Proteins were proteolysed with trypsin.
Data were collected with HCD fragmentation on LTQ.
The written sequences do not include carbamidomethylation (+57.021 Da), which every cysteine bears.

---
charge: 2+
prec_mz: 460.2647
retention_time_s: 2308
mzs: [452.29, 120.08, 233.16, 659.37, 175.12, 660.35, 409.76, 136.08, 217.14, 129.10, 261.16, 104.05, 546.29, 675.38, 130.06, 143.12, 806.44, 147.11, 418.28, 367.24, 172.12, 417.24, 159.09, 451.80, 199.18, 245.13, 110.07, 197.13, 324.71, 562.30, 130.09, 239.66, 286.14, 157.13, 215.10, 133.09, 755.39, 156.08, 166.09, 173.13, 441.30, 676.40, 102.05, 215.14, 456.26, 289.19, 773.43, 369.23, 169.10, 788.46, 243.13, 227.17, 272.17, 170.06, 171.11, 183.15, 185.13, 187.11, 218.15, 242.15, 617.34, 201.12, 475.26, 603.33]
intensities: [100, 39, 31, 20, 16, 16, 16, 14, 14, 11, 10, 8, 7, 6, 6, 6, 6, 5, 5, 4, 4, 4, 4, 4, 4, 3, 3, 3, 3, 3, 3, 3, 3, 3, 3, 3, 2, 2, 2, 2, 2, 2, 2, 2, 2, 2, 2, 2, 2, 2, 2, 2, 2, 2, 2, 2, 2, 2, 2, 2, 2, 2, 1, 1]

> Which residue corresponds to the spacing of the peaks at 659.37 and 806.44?
Measured gap 147.07 versus residue mass 147.07: a match to phenylalanine (F).

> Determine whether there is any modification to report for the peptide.
No, none to report.

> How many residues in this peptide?
Residues: 7.

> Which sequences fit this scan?
LFLEIER
Confidence: fairly high

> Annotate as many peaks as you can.
120.08 (imm. F) | 233.16 (a2) | 659.37 (y5) | 175.12 (y1) | 261.16 (b2) | 546.29 (y4) | 806.44 (y6) | 417.24 (y3) | 102.05 (imm. E)

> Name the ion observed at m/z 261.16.
The peak at m/z 261.16 is the ion b2, which here means the first 2 residues (LF), charge 1+.

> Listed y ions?
y1, y3, y4, y5 and y6.

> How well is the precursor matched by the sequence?
Referenced to the computed m/z of 460.2660, the error is -2.8 ppm.